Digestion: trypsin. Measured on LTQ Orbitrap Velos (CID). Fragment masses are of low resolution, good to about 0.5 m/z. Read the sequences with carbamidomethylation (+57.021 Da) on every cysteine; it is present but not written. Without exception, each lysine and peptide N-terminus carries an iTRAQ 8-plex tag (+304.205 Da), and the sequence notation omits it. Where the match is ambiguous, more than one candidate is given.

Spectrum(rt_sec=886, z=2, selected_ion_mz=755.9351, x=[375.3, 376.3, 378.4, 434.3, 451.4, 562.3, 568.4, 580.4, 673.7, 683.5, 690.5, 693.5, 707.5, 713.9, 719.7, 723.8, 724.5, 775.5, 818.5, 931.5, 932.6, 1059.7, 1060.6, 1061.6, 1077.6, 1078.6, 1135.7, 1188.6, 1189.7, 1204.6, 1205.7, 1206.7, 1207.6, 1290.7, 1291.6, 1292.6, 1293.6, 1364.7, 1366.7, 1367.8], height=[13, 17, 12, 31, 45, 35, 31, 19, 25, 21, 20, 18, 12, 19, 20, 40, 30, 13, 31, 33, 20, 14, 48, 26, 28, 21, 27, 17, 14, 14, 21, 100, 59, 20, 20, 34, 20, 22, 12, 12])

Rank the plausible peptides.
  EQQQIEK - 99%

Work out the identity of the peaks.
434.3: b1 | 451.4: y1 | 562.3: b2 | 580.4: y2 | 690.5: b3 | 693.5: y3 | 818.5: b4 | 931.5: b5 | 1059.7: y6-H2O | 1060.6: b6 | 1061.6: b6 iso1 | 1077.6: y6 | 1078.6: y6 iso1

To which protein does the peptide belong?
Structural maintenance of chromosomes protein 1A (Smc1a, Q9Z1M9, Rattus norvegicus), residues 276 to 282 (other genes whose proteins hold it: 1).

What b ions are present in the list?
b1, b2, b3, b4, b5 and b6.